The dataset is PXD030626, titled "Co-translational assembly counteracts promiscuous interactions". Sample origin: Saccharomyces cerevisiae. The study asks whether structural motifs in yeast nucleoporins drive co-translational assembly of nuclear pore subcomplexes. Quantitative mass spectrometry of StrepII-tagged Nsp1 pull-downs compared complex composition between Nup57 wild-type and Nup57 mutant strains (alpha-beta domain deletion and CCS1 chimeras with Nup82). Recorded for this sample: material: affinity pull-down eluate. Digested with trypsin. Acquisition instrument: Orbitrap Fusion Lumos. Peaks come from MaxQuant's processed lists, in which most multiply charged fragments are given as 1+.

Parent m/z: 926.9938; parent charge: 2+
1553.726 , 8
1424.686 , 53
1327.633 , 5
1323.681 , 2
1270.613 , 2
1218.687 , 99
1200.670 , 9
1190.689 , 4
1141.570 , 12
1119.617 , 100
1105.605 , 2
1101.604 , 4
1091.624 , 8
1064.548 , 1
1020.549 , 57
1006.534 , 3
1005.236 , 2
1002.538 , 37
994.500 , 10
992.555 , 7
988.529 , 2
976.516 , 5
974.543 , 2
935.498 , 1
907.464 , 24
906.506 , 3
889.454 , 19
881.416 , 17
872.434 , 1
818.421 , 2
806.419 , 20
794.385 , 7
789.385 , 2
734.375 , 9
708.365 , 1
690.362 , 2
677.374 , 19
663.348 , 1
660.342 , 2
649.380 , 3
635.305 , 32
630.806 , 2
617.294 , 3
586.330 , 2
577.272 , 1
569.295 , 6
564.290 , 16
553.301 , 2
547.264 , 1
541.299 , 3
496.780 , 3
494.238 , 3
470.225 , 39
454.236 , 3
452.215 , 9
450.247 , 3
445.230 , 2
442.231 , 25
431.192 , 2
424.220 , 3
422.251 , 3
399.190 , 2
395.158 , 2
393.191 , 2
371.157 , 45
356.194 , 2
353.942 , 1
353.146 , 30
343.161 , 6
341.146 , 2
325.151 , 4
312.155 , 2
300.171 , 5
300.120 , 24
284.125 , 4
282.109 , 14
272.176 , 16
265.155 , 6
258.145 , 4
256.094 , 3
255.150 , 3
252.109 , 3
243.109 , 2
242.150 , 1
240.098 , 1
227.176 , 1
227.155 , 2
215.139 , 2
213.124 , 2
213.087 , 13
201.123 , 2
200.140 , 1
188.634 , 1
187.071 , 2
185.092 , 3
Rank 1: LAQHNIETLVVPDSAVF (99%)
Mods: none | Monoisotopic mass: 1851.9731 Da | Precursor mass error: -0.0 ppm | Intensity explained: 68% | Bonds covered: 9 of 16 | Measured neutral mass: 1851.973 Da
Ions assigned: 185.092 (internal PD-CO); 213.087 (internal PD); 215.139 (internal TL); 252.109 (internal HN); 258.145 (internal SAV); 265.155 (y2); 282.109 (internal PDS-H2O); 300.120 (internal PDS); 312.155 (internal VPD); 371.157 (internal PDSA); 399.190 (internal VPDS); 422.251 (a4); 445.230 (b8-H2O²⁺); 450.247 (b4); 454.236 (b8²⁺); 470.225 (internal PDSAV); 494.238 (internal HNIE); 547.264 (b5-NH3); 564.290 (b5); 617.294 (y6-H2O); 635.305 (y6); 649.380 (a6); 660.342 (b6-NH3); 677.374 (b6); 734.375 (y7); 789.385 (b7-NH3); 806.419 (b7); 889.454 (b8-H2O); 907.464 (b8); 992.555 (a9); 1002.538 (b9-H2O); 1020.549 (b9); 1091.624 (a10); 1101.604 (b10-H2O); 1119.617 (b10); 1190.689 (a11); 1200.670 (b11-H2O); 1218.687 (b11)